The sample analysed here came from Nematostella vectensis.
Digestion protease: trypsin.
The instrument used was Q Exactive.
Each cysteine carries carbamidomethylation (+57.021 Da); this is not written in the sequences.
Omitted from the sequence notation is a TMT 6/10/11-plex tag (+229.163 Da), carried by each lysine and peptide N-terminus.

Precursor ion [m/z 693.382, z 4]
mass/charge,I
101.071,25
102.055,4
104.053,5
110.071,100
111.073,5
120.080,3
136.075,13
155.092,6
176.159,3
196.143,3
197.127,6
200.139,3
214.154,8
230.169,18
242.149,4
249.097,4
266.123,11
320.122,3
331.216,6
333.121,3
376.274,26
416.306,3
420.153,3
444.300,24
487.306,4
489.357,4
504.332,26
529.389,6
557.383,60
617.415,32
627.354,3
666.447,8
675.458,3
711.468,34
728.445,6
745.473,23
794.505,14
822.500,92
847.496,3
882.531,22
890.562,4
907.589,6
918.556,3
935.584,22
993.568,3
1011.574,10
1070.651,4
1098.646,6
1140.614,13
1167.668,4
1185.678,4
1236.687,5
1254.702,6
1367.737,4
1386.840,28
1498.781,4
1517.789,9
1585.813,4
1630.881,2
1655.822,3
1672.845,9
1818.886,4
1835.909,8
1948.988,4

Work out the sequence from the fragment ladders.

The precursor, m/z 693.382 with charge state 4+, has neutral mass 2769.499 Da.

y ions read from the C-terminal end; the starting point is water plus a proton (19.018):
y1 376.274: +357.256 = K(+229.16)
y2 504.332: +128.058 = Q
y3 617.415: +113.083 = L/I
y4 745.473: +128.058 = Q
y5 882.531: +137.058 = H
y6 1011.574: +129.043 = E
y7 1140.614: +129.040 = E
y9 1367.737: +227.123 = a gap, perhaps A + R, or L/I + N, or Q + V
y10 1498.781: +131.044 = M
y11 1585.813: +87.032 = S
y12 1672.845: +87.032 = S
y13 1835.909: +163.064 = Y
y14 1948.988: +113.079 = L/I
What remains between the final y ion and the whole peptide (MH+)? 821.52 = a stretch of undetermined residues

b ladder from the N-terminus, baseline proton = 1.007:
b1 331.216: +330.209 = T with the terminal +229.16
b2 444.300: +113.084 = L/I
b3 557.383: +113.083 = L/I
b5 822.500: +265.117 = a gap, perhaps H + Q
b6 935.584: +113.084 = L/I
b7 1098.646: +163.062 = Y
b8 1185.678: +87.032 = S
b? 1517.789: +332.111 = a stretch of undetermined residues
b? 1630.881: +113.092 = L/I

Joining the ladders at b 1517.789 and y 1367.737: 114.01 = N

What the steps support is TLL(265.117 Da)LYSSMNLEEHQLQK; they leave the rest open. Read L as L or I.

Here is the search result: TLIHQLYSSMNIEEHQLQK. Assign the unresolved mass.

HQ weighs 265.117, for the gap of 265.117.
Calculated mass 2769.489 Da; observed 2769.499 Da.

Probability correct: 99%
Fragment annotation: 101.071 immonium Q; 102.055 immonium E; 104.053 immonium M; 110.071 immonium H; 111.073 immonium H M+1; 136.075 immonium Y; 214.154 internal QL-CO; 230.169 tag ion; 242.149 internal QL; 266.123 internal HQ; 331.216 b1; 333.121 internal SMN; 376.274 y1; 416.306 a2; 420.153 internal SSMN; 444.300 b2; 487.306 y2-NH3; 504.332 y2; 529.389 a3; 557.383 b3; 617.415 y3; 627.354 y8^2; 728.445 y4-NH3; 745.473 y4; 794.505 a5; 822.500 b5; 882.531 y5; 907.589 a6; 918.556 b6-NH3; 935.584 b6; 993.568 y6-H2O; 1011.574 y6; 1070.651 a7; 1098.646 b7; 1140.614 y7; 1167.668 b8-H2O; 1185.678 b8; 1254.702 b9-H2O; 1367.737 y9; 1498.781 y10; 1517.789 b11; 1585.813 y11; 1630.881 b12; 1655.822 y12-NH3; 1672.845 y12; 1818.886 y13-NH3; 1835.909 y13; 1948.988 y14